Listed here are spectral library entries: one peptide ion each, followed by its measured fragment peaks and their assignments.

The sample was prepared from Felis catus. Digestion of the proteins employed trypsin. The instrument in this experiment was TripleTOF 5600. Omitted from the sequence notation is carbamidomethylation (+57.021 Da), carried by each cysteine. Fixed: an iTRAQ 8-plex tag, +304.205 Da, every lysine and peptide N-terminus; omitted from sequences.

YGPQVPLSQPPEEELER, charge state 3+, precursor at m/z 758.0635
```text
> Peak: 145.105 / 153
> Peak: 172.110 / 98
> Peak: 175.117 / 361 (y1)
> Peak: 183.149 / 372
> Peak: 201.181 / 153
> Peak: 205.189 / 88
> Peak: 211.142 / 301
> Peak: 219.193 / 172
> Peak: 226.120 / 123
> Peak: 227.102 / 104
> Peak: 235.107 / 89
> Peak: 280.163 / 182
> Peak: 283.139 / 140 (internal GPQ)
> Peak: 298.179 / 140
> Peak: 305.211 / 161 (whole tag)
> Peak: 356.145 / 135 (internal PEE)
> Peak: 408.227 / 116
> Peak: 426.228 / 133
> Peak: 440.283 / 143 (a1)
> Peak: 451.319 / 163
> Peak: 453.201 / 85
> Peak: 468.258 / 205
> Peak: 468.280 / 573 (b1)
> Peak: 485.189 / 128 (internal PEEE)
> Peak: 525.274 / 185
> Peak: 525.295 / 745 (b2)
> Peak: 546.295 / 194 (y4)
> Peak: 582.232 / 88
> Peak: 639.368 / 104
> Peak: 675.307 / 111
> Peak: 675.322 / 190
> Peak: 675.338 / 150 (y5)
> Peak: 695.317 / 93 (internal PPEEEL)
> Peak: 706.472 / 118
> Peak: 722.412 / 207 (a4)
> Peak: 750.402 / 856 (b4)
> Peak: 750.421 / 507
> Peak: 804.375 / 138 (y6)
> Peak: 804.399 / 98
> Peak: 821.478 / 420 (a5)
> Peak: 821.506 / 208
> Peak: 849.461 / 783 (b5)
> Peak: 849.496 / 538
> Peak: 901.402 / 341
> Peak: 901.424 / 137 (y7)
> Peak: 901.437 / 601
> Peak: 901.456 / 203
> Peak: 951.544 / 93
> Peak: 981.433 / 132
> Peak: 981.470 / 99 (y8-NH3)
> Peak: 998.432 / 296
> Peak: 998.456 / 588
> Peak: 998.464 / 123
> Peak: 998.474 / 895 (y8)
> Peak: 998.491 / 198
> Peak: 998.500 / 999
> Peak: 998.523 / 253
> Peak: 1109.487 / 88
> Peak: 1109.538 / 138
> Peak: 1213.551 / 163 (y10)
> Peak: 1213.594 / 198
> Peak: 1423.650 / 125
> Peak: 1423.723 / 307 (y12)
> Peak: 1423.757 / 128
```
Estimated confidence: 0.99